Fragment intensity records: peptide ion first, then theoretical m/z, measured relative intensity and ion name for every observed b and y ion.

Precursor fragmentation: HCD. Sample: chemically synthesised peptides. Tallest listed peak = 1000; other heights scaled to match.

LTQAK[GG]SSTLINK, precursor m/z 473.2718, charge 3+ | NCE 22
  (147.11 290) "y_1"
  (215.14 540) "b_2"
  (261.16 230) "y_2"
  (328.69 200) "b_5^2+"
  (343.20 100) "b_3"
  (372.21 90) "b_6^2+"
  (374.24 300) "y_3"
  (414.23 170) "b_4"
  (415.72 80) "b_7^2+"
  (487.32 370) "y_4"
  (502.79 230) "y_8^2+"
  (538.31 500) "y_9^2+"
  (588.37 510) "y_5"
  (602.34 610) "y_10^2+"
  (652.86 1000) "y_11^2+"
  (656.37 100) "b_5"
  (675.40 340) "y_6"
  (762.44 550) "y_7"
  (1044.57 80) "b_9"

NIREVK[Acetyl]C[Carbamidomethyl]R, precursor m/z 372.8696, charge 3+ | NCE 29
  (168.08 40) "y_2^2+"
  (175.12 140) "y_1"
  (228.13 10) "b_2"
  (253.13 90) "y_3^2+"
  (335.15 750) "y_2"
  (384.24 30) "b_3"
  (445.24 1000) "y_6^2+"
  (501.78 430) "y_7^2+"
  (505.26 530) "y_3"
  (513.28 60) "b_4"
  (604.32 70) "y_4"
  (612.35 70) "b_5"
  (733.37 120) "y_5"

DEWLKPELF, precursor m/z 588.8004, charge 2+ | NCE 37
  (166.09 1000) "y_1"
  (245.08 420) "b_2"
  (279.17 270) "y_2"
  (431.16 470) "b_3"
  (505.27 580) "y_4"
  (506.26 130) "b_8^2+"
  (544.24 120) "b_4"
  (633.36 420) "y_5"
  (746.44 200) "y_6"
  (898.43 110) "b_7"
  (932.52 60) "y_7"

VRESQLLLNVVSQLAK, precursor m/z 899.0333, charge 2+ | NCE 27
  (147.11 447) "y_1"
  (218.15 790) "y_2"
  (256.18 92) "b_2"
  (331.23 553) "y_3"
  (385.22 79) "b_3"
  (459.29 237) "y_4"
  (470.28 66) "b_8^2+"
  (472.25 39) "b_4"
  (527.31 395) "b_9^2+"
  (546.32 881) "y_5"
  (576.84 1000) "b_10^2+"
  (600.31 132) "b_5"
  (626.37 460) "b_11^2+"
  (645.39 421) "y_6"
  (669.89 250) "b_12^2+"
  (713.39 276) "b_6"
  (733.92 447) "b_13^2+"
  (744.46 171) "y_7"
  (790.46 619) "b_14^2+"
  (825.98 316) "b_15^2+"
  (826.48 645) "b_7"
  (858.50 421) "y_8"
  (939.56 605) "b_8"
  (971.59 303) "y_9"
  (1053.61 408) "b_9"
  (1084.67 197) "y_10"
  (1152.67 553) "b_10"
  (1197.76 79) "y_11"
  (1251.74 816) "b_11"
  (1338.77 290) "b_12"
  (1412.85 79) "y_13"
  (1466.83 474) "b_13"
  (1541.89 118) "y_14"
  (1579.92 421) "b_14"
  (1650.95 355) "b_15"

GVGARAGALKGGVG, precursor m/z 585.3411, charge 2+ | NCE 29
  (157.10 160) "b_2"
  (175.11 100) "y_2"
  (214.12 240) "b_3"
  (232.13 20) "y_3"
  (285.16 30) "b_4"
  (289.15 120) "y_4"
  (417.25 280) "y_5"
  (441.26 180) "b_5"
  (469.78 520) "b_11^2+"
  (478.79 20) "y_11^2+"
  (498.29 730) "b_12^2+"
  (507.30 160) "y_12^2+"
  (512.29 50) "b_6"
  (530.33 60) "y_6"
  (547.83 810) "b_13^2+"
  (556.83 60) "y_13^2+"
  (569.32 50) "b_7"
  (601.37 20) "y_7"
  (640.35 250) "b_8"
  (658.39 40) "y_8"
  (729.43 50) "y_9"
  (753.44 1000) "b_9"
  (881.53 430) "b_10"
  (885.53 20) "y_10"
  (938.55 200) "b_11"
  (995.57 40) "b_12"
  (1013.59 80) "y_12"